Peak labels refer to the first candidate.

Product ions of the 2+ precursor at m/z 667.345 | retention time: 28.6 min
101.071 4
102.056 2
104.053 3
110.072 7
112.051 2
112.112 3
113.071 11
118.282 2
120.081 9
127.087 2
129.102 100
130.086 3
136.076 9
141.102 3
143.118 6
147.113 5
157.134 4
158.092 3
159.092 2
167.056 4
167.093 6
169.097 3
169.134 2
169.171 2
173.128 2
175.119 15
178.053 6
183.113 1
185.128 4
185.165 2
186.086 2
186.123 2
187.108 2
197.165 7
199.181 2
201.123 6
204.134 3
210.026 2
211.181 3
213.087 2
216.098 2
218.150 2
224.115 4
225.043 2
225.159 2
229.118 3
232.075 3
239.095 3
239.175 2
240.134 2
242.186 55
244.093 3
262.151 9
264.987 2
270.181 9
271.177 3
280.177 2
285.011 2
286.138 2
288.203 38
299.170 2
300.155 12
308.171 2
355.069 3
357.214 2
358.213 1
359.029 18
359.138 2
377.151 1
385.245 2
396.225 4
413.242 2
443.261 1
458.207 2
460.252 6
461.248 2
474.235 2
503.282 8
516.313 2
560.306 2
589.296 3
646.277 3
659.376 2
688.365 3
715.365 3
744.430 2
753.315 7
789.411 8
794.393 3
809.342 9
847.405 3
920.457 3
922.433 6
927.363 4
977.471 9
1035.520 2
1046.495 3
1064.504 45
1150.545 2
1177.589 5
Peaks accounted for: y_1 +R at 175.119 | y_2 +L at 288.203 | y_4 +GD at 460.252 | y_5 +E at 589.296 | y_6 +V at 688.365 | y_7 +T at 789.411 | y_8 +M at 920.457 | y_9 +G at 977.471 | y_10 +S at 1064.504 | y_11 +I at 1177.589 | b_2 +[Carbamidomethyl]-VI at 270.181 | b_3 +S at 357.214 | y_1-NH3 at 158.092 | y_2-NH3 at 271.177 | b_4-H2O at 396.225 | a_1 at 129.102 | a_2 at 242.186 | IS-CO internal at 173.128 | IS-H2O internal at 183.113 | IS internal at 201.123 | VE internal at 229.118 | VEG internal at 286.138 | SGMT internal at 377.151 | imm. E at 102.056 | imm. M at 104.053
Putative peptide: [Carbamidomethyl]-VISGMTVEGDLR, very likely
Molecular formula: C55H96N16O20S
Monoisotopic mass: 1332.6708 Da
Share of listed intensity explained: 55%
Backbone bonds with an ion: 10 of 11
Precursor neutral mass: 1332.675 Da
Order taken from the database: G9-D10

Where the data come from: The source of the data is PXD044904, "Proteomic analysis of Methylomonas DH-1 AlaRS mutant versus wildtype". The sample under study is from Methylomonas sp. Cell lysate proteins (100 µg) in TEAB reduced with DTT, alkylated with IAA, trypsin-digested, desalted on Oasis HLB; nanoLC on PepMap C18 50 cm, 130 min gradient; Q Exactive Plus positive mode, data-dependent top 12. Recorded for this sample: strain: DH-1; material: cells; medium: nitrate mineral salts medium with 20% methane. The peptides come from proteins digested with trypsin. Acquired on Q Exactive Plus with HCD.